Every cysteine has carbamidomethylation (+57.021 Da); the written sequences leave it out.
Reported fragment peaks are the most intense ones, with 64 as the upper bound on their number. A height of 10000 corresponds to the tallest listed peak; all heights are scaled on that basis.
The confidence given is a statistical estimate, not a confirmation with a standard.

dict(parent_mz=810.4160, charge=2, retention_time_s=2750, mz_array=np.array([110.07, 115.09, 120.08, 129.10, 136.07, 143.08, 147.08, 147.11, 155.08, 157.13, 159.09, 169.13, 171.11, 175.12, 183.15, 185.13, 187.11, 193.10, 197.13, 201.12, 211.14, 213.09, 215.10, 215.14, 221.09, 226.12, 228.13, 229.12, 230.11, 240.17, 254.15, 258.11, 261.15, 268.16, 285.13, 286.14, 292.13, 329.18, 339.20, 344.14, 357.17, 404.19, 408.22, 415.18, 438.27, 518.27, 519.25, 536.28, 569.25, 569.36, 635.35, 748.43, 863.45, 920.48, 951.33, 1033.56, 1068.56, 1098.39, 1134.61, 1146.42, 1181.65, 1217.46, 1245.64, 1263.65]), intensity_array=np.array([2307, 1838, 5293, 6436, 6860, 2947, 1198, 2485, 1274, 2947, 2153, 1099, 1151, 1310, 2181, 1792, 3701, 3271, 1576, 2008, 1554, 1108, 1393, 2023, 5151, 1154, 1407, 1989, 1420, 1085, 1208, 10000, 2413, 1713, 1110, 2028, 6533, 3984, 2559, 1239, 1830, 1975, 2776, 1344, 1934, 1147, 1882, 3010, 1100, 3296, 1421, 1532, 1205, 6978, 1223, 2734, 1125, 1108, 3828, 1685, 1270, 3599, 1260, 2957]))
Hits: {"AADVETLGDLVQFNK": "99%"}
Monoisotopic mass: 1618.8203 Da; Error: -1.7 ppm; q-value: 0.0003; Stretches of unproven order: none
Peak identities: [(258.11, "b3"), (920.48, "y8"), (129.10, "y1-H2O"), (120.08, "immonium F"), (329.18, "a4"), (1134.61, "y10"), (536.28, "y4"), (1263.65, "y11"), (143.08, "b2"), (408.22, "y3"), (1033.56, "y9"), (147.11, "y1"), (261.15, "y2"), (286.14, "int(ADV)"), (519.25, "y4-NH3"), (115.09, "a2"), (357.17, "b4"), (748.43, "y6"), (635.35, "y5"), (230.11, "a3"), (1245.64, "y11-H2O"), (863.45, "y7"), (518.27, "y4-H2O"), (569.25, "b6-H2O")]

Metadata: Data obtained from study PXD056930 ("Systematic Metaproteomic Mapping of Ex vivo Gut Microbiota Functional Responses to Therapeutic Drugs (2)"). Conditions of this sample: organism: human gut metagenome; material: feces (ex vivo cultured gut microbiota). The proteins had been digested by trypsin. Fragmentation: HCD; instrument: Orbitrap Exploris 480.